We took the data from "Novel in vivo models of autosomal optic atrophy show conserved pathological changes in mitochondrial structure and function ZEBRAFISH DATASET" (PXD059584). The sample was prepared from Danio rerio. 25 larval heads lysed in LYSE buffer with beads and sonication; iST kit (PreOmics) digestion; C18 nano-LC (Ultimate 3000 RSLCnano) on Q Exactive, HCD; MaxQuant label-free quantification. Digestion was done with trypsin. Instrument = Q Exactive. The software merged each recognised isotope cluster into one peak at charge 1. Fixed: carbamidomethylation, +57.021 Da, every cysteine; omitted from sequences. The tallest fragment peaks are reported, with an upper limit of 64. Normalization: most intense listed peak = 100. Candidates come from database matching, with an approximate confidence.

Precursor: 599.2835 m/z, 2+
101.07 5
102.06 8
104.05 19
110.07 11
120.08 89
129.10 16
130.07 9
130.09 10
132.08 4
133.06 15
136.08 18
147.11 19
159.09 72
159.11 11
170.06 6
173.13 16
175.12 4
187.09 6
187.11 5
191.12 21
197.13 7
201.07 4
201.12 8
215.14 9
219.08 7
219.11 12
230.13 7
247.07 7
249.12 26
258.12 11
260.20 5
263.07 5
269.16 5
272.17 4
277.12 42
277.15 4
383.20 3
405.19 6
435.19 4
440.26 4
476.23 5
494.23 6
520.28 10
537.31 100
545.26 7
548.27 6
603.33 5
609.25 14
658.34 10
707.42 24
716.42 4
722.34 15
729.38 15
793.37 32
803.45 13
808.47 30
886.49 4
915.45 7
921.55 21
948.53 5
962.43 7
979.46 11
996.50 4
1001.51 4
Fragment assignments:
120.08	F immonium
159.09	W immonium
793.37	y7
191.12	a2
104.05	M immonium
147.11	y1
129.10	y1-H2O
722.34	y6
729.38	y7-CH4SO
609.25	y5
219.11	b2
979.46	y8
658.34	y6-CH4SO
130.09	y1-NH3
102.06	E immonium
545.26	y5-CH4SO
962.43	y8-NH3
915.45	y8-CH4SO
494.23	y4
405.19	b3
476.23	b4
Match: FAWAIDM(+15.99)AEK
Assignment confidence: high
Mods: oxidation on M7 | Elemental formula: C55H80N12O16S | Error: -1.0 ppm | Matched intensity: 44% | Bond coverage: 6 of 9 | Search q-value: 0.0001 | Species: Danio rerio | Stretches of unproven order: F1-A2, M7-E9